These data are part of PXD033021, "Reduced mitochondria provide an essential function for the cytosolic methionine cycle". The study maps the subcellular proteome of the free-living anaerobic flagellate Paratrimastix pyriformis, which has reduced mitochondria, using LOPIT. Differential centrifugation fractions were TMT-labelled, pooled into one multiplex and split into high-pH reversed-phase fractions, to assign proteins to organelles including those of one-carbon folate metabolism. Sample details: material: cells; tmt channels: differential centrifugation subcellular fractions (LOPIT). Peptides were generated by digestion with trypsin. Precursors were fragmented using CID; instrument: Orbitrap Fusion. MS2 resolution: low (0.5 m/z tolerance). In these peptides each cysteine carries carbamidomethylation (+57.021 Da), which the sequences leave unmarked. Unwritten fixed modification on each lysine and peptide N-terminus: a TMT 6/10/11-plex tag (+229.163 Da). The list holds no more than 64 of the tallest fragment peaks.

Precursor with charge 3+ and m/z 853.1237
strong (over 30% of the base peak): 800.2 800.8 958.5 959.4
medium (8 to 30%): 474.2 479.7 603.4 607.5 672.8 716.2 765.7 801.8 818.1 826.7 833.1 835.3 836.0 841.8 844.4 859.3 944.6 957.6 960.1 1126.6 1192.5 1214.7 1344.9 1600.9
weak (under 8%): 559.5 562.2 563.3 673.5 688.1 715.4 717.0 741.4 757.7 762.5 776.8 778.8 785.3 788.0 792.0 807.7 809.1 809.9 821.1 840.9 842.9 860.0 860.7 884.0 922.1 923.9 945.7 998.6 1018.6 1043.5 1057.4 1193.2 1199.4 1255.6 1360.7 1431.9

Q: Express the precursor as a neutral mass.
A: Computed: 2556.349 Da. Method: (m/z − 1.00728) × 3.

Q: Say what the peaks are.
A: [(474.2, "y4"), (603.4, "y5 +E"), (944.6, "y8 +EVL"), (1043.5, "y9 +V"), (1344.9, "y12 +PFG"), (672.8, "y12^2"), (1431.9, "y13 +S"), (800.8, "y15^2 +PA"), (559.5, "b3 +MVV"), (859.3, "b7"), (958.5, "b8 +V"), (479.7, "b8^2"), (1126.6, "b10 +PA"), (607.5, "b11^2 +S"), (807.7, "b15^2"), (1192.5, "b22^2"), (716.2, "y6 or y13^2"), (945.7, "y8 isotope"), (959.4, "b8 isotope")]

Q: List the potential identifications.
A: MVVEGGGVPASPFGVEVLEEGIR (confidence 0.99)

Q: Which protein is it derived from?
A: Eukaryotic translation initiation factor 4C (PAPYR_1565, A0ABQ8UYP3), residues 207 to 229.

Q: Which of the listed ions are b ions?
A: b3, b7, b8, b10, b11, b15 and b22.

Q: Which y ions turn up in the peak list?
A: y4, y5, y8, y9, y12, y13 and y15.

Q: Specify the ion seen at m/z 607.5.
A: m/z 607.5 is assigned as b11^2, that is, the first 11 residues (MVVEGGGVPAS), charge 2+.